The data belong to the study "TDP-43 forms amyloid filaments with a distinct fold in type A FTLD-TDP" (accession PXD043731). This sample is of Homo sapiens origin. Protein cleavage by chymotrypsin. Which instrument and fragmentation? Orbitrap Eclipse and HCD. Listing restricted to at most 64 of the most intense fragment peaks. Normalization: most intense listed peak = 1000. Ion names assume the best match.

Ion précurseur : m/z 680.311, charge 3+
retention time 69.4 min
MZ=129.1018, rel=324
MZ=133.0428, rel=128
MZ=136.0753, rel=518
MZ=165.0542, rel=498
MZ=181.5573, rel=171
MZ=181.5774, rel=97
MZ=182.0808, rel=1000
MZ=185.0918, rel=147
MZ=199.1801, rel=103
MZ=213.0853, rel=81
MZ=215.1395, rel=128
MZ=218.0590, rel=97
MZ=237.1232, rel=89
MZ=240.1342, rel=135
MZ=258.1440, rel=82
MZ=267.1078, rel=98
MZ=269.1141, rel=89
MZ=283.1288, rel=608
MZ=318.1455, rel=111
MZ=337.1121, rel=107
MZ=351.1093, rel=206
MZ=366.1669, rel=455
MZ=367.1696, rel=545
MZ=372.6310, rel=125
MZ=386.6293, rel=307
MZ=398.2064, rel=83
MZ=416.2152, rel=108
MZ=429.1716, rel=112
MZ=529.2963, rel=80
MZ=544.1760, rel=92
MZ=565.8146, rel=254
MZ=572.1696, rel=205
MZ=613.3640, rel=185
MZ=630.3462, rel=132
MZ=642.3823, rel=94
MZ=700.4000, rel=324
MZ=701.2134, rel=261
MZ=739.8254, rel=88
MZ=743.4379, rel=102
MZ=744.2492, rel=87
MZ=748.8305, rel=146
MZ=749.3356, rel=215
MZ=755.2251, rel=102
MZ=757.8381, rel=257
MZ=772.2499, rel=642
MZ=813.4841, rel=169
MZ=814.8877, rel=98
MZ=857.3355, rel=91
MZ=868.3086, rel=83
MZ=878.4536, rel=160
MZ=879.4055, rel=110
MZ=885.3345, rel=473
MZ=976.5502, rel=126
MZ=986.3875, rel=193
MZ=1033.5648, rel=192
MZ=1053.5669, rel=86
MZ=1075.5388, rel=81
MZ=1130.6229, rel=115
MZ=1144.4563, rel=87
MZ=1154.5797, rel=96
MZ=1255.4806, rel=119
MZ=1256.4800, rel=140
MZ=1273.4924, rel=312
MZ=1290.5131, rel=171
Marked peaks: a1+ = 133.0428, imm Y = 136.0753, y1+ = 182.0808, internal-LT = 215.1395, b2+ = 218.0590, internal-EK-H2O = 240.1342, internal-EK = 258.1440, internal-HE = 267.1078, y2+ = 283.1288, b6++ = 351.1093, b7++ = 386.6293, internal-GTEK = 416.2152, a5+ = 544.1760, b5+ = 572.1696, b6+ = 701.2134, b14-H2O++ = 748.8305, b14-NH3++ = 749.3356, b14++ = 757.8381, b7+ = 772.2499, a8+ = 857.3355, y7-NH3+ = 878.4536, b8+ = 885.3345, b9+ = 986.3875, b11+ = 1144.4563, b12-H2O+ = 1255.4806, b12-H2O+ 13C = 1256.4800, b12+ = 1273.4924
Assignment: C[Carbamidomethyl]GC[Carbamidomethyl]GHEALTGTEKLIETY
Reliability: high
Mods: carbamidomethylation on C1 and carbamidomethylation on C3; Chemical formula: C85H135N23O31S2; Theoretical neutral mass: 2037.9136 Da; Backbone bonds with an ion: 11 of 17; From protein: Myelin proteolipid protein (PLP1, P60201); Position in protein: 33-50